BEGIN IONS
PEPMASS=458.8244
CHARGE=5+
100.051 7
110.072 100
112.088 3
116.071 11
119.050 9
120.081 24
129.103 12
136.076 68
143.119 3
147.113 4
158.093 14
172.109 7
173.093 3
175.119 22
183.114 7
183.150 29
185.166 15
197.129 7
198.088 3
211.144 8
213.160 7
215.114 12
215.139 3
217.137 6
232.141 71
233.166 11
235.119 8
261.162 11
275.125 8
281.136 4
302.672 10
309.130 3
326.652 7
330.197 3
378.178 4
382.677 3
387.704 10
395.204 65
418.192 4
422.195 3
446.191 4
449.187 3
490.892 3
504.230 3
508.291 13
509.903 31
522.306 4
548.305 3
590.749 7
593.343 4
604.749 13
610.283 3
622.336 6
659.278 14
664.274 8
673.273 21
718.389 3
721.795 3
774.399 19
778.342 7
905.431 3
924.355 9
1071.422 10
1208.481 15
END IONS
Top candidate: GGGHHSFEDFHHPILNLYGR (prob. 99%)
Theoretical neutral mass: 2289.0828 Da | Intensity explained: 69% | Cleavages seen: 13 of 19 | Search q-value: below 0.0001 | Observed mass: 2289.086 Da
Assigned peaks: immonium H = 110.072 | immonium R-NH3 = 112.088 | immonium F = 120.081 | immonium Y = 136.076 | y1-NH3 = 158.093 | y1 = 175.119 | int. PI-CO = 183.150 | int. PI = 211.144 | y2-NH3 = 215.114 | y2 = 232.141 | int. HP = 235.119 | int. HH = 275.125 | a4 = 281.136 | b4 = 309.130 | y3-NH3 = 378.178 | y3 = 395.204 | a5 = 418.192 | int. FHH = 422.195 | b5 = 446.191 | b12+++ = 449.187 | y4 = 508.291 | b11++ = 604.749 | y5 = 622.336 | b12-H2O++ = 664.274 | b12++ = 673.273 | y6-NH3 = 718.389 | b13++ = 721.795 | b14++ = 778.342 | b9 = 924.355 | b10 = 1071.422 | b11 = 1208.481

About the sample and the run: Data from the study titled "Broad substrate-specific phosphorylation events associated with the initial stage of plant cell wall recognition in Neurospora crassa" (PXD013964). The sample was taken from Neurospora crassa. Proteins were digested with trypsin. Data acquired on Q Exactive.